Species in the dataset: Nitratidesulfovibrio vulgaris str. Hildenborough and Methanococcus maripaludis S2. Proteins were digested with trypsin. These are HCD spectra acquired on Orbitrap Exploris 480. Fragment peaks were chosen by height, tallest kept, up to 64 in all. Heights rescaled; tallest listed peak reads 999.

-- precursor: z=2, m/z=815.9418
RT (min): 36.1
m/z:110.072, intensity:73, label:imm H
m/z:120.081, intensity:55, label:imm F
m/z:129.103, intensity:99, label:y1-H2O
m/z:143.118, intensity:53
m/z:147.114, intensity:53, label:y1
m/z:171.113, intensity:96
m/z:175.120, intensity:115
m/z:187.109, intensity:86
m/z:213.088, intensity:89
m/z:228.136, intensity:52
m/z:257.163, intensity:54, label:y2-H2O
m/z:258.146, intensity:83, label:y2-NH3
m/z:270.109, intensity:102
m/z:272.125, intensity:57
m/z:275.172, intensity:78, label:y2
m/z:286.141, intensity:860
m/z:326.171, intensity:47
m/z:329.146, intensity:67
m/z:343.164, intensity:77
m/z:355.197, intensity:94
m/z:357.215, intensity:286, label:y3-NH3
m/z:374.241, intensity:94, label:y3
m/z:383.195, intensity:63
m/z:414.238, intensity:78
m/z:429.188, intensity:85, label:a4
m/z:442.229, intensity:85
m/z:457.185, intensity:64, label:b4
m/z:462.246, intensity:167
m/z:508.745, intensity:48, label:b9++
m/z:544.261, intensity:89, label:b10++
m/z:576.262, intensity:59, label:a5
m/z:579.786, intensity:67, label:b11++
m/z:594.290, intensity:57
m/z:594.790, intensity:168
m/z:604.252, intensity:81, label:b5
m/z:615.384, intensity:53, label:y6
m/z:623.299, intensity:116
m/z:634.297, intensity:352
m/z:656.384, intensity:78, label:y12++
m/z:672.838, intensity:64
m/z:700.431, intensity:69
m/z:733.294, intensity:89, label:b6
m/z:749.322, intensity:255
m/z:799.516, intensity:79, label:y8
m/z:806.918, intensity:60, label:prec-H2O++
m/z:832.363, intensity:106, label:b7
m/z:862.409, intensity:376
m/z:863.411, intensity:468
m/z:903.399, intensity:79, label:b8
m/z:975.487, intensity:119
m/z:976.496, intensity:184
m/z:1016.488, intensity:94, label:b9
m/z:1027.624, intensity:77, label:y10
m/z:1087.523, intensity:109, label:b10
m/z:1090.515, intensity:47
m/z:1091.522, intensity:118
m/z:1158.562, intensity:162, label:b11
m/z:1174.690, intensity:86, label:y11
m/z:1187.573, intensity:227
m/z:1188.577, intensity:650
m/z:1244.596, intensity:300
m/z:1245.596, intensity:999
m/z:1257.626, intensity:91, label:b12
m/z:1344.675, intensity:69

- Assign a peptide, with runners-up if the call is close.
  GFDHFEVALAAVVQK
Assignment confidence: very strong, 99%
Another precursor seems to contribute: LGDVGPDILDGDTWR, charge 2, m/z 814.90; its peaks: 171.11: b2, 175.12: y1, 286.14: b3, 442.23: b5, 462.25: y3, 634.30: y5, 749.32: y6, 862.41: y7, 975.49: y8, 1090.52: y9, 1187.57: y10, 1244.60: y11